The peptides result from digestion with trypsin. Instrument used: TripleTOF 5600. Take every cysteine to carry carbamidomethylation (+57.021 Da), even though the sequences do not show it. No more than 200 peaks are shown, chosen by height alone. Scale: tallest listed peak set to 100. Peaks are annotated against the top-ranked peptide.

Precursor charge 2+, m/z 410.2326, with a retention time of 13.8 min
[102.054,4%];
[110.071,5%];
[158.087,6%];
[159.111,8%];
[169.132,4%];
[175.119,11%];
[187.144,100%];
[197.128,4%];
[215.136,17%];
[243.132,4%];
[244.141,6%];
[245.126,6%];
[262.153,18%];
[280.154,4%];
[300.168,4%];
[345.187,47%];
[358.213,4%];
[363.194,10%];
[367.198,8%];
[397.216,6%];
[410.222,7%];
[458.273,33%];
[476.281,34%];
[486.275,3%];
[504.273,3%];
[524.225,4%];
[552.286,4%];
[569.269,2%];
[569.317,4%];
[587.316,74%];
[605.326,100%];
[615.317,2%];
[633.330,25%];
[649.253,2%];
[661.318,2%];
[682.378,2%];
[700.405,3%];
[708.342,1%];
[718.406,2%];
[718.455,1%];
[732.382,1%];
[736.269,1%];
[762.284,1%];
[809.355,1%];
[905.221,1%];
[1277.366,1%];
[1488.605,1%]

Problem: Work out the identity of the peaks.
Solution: 175.119 is y1 +R | 262.153 is y2 +S | 363.194 is y3 +T | 476.281 is y4 +L | 605.326 is y5 +E | 718.406 is y6 +L | 215.136 is b2 +TL | 244.141 is y2-H2O | 245.126 is y2-NH3 | 345.187 is y3-H2O | 458.273 is y4-H2O | 587.316 is y5-H2O | 700.405 is y6-H2O | 197.128 is b2-H2O | 187.144 is a2 | 243.132 is internal LE | 102.054 is Imm-E

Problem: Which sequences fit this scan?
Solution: TLELTSR
Posterior probability: 95%